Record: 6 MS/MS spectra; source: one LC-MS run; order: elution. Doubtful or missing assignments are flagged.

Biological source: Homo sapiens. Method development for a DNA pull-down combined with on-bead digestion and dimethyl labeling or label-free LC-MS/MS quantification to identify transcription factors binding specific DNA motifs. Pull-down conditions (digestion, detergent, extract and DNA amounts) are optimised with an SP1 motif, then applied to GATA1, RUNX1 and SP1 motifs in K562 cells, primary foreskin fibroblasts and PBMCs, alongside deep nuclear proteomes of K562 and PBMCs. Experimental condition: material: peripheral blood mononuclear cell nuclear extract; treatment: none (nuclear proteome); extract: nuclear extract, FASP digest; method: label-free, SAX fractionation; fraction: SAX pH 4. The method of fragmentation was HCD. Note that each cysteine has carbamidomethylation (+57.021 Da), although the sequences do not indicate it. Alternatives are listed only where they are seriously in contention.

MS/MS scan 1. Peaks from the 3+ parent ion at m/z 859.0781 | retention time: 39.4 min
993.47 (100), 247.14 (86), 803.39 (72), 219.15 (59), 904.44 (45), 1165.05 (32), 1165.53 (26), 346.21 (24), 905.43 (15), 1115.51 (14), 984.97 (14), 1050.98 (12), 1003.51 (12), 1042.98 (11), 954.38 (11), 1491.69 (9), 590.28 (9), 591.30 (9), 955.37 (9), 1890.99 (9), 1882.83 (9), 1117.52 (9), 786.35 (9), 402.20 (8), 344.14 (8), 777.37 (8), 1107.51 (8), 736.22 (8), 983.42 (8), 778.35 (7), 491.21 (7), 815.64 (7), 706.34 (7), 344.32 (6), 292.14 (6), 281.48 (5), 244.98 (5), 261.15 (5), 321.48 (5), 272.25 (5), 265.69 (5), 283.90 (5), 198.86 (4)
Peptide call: VFVEDPEGNKEEAQVTPDSDKNK
Probability correct: 0.90
Molecular formula: C109H171N29O43; Backbone bonds with an ion: 10 of 22; Observed mass: 2574.212 Da
Matched peaks:
219.15 → a2
247.14 → b2
261.15 → y2
344.14 → internal VED
346.21 → b3
402.20 → y7++
491.21 → internal FVED
590.28 → b5
591.30 → y5
706.34 → y6
778.35 → b14-NH3++
786.35 → y7-NH3
803.39 → y7
904.44 → y8
984.97 → y18-NH3++
993.47 → y18++
1003.51 → y9
1050.98 → y19++
1115.51 → y20++
1165.05 → y21++

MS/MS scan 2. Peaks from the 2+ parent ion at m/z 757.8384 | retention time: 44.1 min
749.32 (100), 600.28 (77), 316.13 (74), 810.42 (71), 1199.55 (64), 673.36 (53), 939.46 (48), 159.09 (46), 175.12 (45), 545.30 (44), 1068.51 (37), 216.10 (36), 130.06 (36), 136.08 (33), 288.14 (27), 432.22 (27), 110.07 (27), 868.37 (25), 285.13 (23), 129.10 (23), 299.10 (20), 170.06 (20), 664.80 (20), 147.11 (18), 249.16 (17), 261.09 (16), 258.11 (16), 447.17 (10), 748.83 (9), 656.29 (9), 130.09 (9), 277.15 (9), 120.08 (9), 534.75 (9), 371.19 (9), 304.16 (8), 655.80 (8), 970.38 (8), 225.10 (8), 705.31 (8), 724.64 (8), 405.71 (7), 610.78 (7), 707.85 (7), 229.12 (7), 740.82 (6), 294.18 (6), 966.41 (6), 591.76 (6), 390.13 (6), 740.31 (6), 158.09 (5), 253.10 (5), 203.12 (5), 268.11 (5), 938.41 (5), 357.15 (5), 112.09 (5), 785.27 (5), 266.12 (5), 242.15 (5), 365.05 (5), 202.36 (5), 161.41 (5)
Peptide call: WEMEEHQLQER
Probability correct: 0.99
Molecular formula: C64H95N19O22S; Backbone bonds with an ion: 10 of 10; Observed mass: 1513.662 Da
Matched peaks:
110.07 → imm. H
112.09 → imm. R-NH3
158.09 → y1-NH3
159.09 → imm. W
175.12 → y1
242.15 → internal QL
258.11 → internal QE
261.09 → internal EM
266.12 → internal HQ
288.14 → a2
304.16 → y2
316.13 → b2
371.19 → internal LQE
390.13 → internal EME
405.71 → y6++
432.22 → y3
447.17 → b3
534.75 → y8++
545.30 → y4
591.76 → y9-NH3++
600.28 → y9++
655.80 → y10-H2O++
656.29 → y10-NH3++
664.80 → y10++
673.36 → y5
748.83 → p-H2O++
749.32 → p-NH3++
810.42 → y6
939.46 → y7
970.38 → b7
1068.51 → y8
1199.55 → y9

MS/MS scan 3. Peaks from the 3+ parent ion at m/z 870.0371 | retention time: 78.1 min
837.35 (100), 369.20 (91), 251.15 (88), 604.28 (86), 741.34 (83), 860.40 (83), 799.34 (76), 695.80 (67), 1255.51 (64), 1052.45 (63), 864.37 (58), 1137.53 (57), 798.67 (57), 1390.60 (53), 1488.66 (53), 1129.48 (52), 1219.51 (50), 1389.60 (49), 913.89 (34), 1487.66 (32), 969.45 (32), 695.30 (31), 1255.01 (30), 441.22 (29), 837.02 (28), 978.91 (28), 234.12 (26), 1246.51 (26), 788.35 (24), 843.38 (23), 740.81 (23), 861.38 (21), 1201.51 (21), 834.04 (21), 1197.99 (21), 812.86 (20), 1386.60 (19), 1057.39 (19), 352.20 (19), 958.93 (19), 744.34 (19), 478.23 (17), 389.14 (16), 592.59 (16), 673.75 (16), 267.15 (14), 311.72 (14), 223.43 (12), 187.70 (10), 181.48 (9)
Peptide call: VNGSFFEHDGQ[Deamidated]PYCEVHYHER
Probability correct: 0.80
Other possibilities: VN[Deamidated]GSFFEHDGQPYCEVHYHER (0.20)
Observed mass: 2607.089 Da
Matched peaks, assuming the first:
441.22 → y3
604.28 → y4
695.30 → y10++
741.34 → y5
837.02 → y20+++
864.37 → p-NH3+++
969.45 → y7
978.91 → y15++
1052.45 → y16++
1129.48 → y8
1197.99 → y19++
1219.51 → b11
1246.51 → y20-NH3++
1255.01 → y20++
1255.51 → y20++ isotope
1389.60 → y10
1390.60 → y10 isotope

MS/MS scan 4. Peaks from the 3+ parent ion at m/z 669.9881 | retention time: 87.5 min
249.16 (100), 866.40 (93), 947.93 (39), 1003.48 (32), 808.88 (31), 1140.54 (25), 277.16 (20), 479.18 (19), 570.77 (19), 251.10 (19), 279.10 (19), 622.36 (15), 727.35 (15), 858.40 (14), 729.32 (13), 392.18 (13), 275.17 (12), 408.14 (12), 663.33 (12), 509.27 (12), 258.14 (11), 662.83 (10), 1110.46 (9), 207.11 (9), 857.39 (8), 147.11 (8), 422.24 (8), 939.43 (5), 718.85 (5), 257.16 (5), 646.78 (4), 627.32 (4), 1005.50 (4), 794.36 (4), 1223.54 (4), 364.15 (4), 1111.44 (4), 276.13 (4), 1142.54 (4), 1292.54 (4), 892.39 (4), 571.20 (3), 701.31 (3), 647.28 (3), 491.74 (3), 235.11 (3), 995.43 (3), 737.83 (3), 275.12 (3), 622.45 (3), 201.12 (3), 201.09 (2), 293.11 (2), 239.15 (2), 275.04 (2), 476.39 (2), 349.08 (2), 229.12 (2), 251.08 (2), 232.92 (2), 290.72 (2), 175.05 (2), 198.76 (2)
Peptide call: LYDYEAIHHEDLSFQK
Probability correct: 0.99
Molecular formula: C92H130N22O29; Backbone bonds with an ion: 14 of 15; Observed mass: 2006.942 Da
Matched peaks:
147.11 → y1
201.09 → internal EA
201.12 → internal LS
207.11 → internal SF-CO
229.12 → internal DL
235.11 → internal SF
249.16 → a2
251.10 → internal YD-CO
257.16 → y2-H2O
258.14 → y2-NH3
275.12 → internal HH
275.17 → y2
276.13 → internal FQ
277.16 → b2
279.10 → internal YD
293.11 → internal YE
364.15 → internal YEA
392.18 → b3
408.14 → internal DYE
422.24 → y3
479.18 → internal DYEA
509.27 → y4
570.77 → y9++
571.20 → internal YDYE
622.36 → y5
627.32 → y10++
662.83 → y11++
663.33 → y11++ isotope
718.85 → y12-NH3++
727.35 → y12++
808.88 → y13++
857.39 → y14-H2O++
858.40 → b14-H2O++
866.40 → y14++
939.43 → y15-NH3++
947.93 → y15++
1003.48 → y8
1140.54 → y9
1142.54 → b9

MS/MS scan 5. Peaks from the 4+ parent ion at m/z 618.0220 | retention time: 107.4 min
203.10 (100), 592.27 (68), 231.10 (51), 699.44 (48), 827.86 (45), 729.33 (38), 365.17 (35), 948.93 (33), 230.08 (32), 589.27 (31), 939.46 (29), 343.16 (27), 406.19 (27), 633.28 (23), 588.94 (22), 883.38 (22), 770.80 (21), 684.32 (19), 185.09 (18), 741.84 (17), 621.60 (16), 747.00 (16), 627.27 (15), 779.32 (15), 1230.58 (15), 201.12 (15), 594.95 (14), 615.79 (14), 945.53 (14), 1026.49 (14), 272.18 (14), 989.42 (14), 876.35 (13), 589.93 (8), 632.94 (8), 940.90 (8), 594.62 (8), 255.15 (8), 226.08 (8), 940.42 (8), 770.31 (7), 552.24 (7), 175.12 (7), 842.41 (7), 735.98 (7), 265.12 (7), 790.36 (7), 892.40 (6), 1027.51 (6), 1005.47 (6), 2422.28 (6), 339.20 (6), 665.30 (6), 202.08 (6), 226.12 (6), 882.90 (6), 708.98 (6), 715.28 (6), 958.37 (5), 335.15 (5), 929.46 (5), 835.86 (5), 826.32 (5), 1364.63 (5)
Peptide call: TENDLNQGDDHGFSPLHWACR
Probability correct: 0.99
Molecular formula: C104H149N33O36S; Backbone bonds with an ion: 15 of 20; Observed mass: 2468.059 Da
Matched peaks:
175.12 → y1
185.09 → internal SP
202.08 → internal ND-CO
203.10 → a2
230.08 → internal ND
231.10 → b2
335.15 → y2
343.16 → internal NDL
365.17 → y5++
406.19 → y3
552.24 → y14+++
592.27 → y4
615.79 → y10++
632.94 → y16+++
684.32 → y11++
708.98 → y18+++
729.33 → y5
741.84 → y12++
747.00 → y19+++
790.36 → y13-H2O++
827.86 → y14++
842.41 → y6
882.90 → y15-H2O++
883.38 → y15-NH3++
939.46 → y7
948.93 → y16++
1026.49 → y8
1230.58 → y10

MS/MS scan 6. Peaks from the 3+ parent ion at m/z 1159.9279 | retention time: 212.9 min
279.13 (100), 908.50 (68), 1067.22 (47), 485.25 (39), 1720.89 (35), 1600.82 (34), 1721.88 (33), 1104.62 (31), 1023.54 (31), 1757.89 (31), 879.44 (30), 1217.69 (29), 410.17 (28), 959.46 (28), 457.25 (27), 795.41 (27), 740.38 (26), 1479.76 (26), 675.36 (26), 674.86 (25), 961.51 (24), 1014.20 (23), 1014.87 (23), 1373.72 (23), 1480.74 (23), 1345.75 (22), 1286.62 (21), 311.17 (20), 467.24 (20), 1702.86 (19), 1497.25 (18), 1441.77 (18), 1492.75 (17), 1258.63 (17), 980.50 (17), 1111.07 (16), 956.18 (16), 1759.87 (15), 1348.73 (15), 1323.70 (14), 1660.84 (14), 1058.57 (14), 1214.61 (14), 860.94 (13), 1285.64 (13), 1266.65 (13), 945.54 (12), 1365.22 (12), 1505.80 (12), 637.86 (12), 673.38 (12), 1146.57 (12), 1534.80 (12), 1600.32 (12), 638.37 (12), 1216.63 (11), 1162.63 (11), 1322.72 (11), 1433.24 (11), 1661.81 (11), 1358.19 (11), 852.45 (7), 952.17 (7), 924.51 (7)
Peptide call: IFSHPNVLPVLGACQSPPAPHPTLITHWMPY
Probability correct: 0.99
Molecular formula: C163H241N41O40S2; Backbone bonds with an ion: 16 of 30; Observed mass: 3476.762 Da
Matched peaks:
279.13 → y2
311.17 → internal PNV
410.17 → y3
457.25 → a4
467.24 → b4-H2O
485.25 → b4
637.86 → b12++
673.38 → b13++
795.41 → b7
860.94 → b16++
879.44 → y15++
908.50 → b8
1104.62 → b10
1217.69 → b11
1258.63 → y10
1285.64 → y23++
1322.72 → b25++
1345.75 → b13
1433.24 → b27-NH3++
1441.77 → b27++
1492.75 → y12
1497.25 → y27++
1505.80 → b14
1534.80 → b28++
1600.32 → b29++
1600.82 → y29-NH3++
1660.84 → y14
1702.86 → b16-H2O
1720.89 → b16
1757.89 → y15